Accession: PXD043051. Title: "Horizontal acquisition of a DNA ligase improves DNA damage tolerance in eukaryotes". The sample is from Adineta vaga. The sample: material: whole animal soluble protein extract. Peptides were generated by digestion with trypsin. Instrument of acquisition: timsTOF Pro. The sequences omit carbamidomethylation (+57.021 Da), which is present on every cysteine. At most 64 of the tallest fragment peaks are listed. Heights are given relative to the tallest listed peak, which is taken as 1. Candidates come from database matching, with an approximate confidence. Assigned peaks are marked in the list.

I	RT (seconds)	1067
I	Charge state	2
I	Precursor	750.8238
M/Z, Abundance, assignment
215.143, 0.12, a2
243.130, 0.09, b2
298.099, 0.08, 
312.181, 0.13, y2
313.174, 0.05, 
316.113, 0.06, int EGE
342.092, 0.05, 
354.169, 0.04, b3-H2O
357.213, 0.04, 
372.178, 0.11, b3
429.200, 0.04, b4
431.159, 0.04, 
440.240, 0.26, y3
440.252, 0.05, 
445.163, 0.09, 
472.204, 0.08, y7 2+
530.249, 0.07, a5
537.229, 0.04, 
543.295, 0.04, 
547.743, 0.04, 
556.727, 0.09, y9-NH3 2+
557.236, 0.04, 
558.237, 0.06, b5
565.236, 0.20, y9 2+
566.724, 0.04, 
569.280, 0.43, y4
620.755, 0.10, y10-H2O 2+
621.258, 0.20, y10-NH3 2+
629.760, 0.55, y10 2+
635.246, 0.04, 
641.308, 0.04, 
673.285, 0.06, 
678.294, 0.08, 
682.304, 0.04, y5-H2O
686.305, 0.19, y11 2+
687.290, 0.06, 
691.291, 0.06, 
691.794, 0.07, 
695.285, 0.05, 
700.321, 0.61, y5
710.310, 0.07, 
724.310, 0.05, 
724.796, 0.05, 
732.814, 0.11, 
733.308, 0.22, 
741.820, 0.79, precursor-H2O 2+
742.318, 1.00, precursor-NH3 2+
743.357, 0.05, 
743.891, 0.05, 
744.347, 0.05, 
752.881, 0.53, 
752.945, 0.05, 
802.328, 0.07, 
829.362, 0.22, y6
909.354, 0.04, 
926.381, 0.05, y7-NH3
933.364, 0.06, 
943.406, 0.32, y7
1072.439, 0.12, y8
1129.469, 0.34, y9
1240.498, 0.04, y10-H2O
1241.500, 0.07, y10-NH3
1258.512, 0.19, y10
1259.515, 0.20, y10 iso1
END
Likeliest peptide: ELEGENEMEQHR (firm)
Modified residues: none
Elemental formula: C59H93N19O25S
Error: +1.3 ppm
Bond coverage: 10 of 11
Measured neutral mass: 1499.633 Da
Specificity: one end was not made by the enzyme